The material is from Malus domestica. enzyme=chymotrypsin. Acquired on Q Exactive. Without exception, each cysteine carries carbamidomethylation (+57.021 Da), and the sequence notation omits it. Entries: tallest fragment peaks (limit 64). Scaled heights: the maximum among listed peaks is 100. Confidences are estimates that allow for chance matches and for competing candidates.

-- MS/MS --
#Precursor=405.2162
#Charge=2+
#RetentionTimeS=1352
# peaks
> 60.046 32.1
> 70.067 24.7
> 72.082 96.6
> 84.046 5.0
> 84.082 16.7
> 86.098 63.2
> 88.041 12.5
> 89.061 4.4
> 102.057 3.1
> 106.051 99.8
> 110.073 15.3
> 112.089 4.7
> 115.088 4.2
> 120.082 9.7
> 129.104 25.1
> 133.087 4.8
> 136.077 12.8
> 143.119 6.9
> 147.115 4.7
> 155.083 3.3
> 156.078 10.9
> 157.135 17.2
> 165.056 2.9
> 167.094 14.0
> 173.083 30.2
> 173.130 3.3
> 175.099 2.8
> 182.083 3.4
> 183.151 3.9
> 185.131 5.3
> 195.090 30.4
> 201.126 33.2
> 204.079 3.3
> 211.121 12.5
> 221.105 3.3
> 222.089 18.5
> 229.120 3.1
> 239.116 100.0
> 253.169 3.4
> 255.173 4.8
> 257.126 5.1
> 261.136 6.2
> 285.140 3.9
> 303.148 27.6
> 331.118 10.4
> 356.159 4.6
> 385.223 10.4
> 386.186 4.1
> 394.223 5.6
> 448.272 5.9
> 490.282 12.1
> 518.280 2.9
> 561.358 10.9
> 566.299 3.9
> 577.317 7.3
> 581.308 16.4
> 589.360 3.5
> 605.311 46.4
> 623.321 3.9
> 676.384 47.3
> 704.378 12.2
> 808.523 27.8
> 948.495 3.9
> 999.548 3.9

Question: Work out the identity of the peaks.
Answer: 106.05 y1 +S | 581.31 y5 | 229.12 b2 +DI | 385.22 b3 +R | 605.31 b5 +YG | 704.38 b6 +V | 676.38 y6-H2O | 88.04 a1 | 201.13 a2 | 577.32 a5 | 490.28 internal-IRYG | 60.05 Imm-S | 72.08 Imm-V | 86.10 Imm-L/I | 112.09 Imm-R-NH3 | 136.08 Imm-Y

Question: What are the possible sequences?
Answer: DIRYGVS
Chance of being right: 85%
Competing matches: other [15%]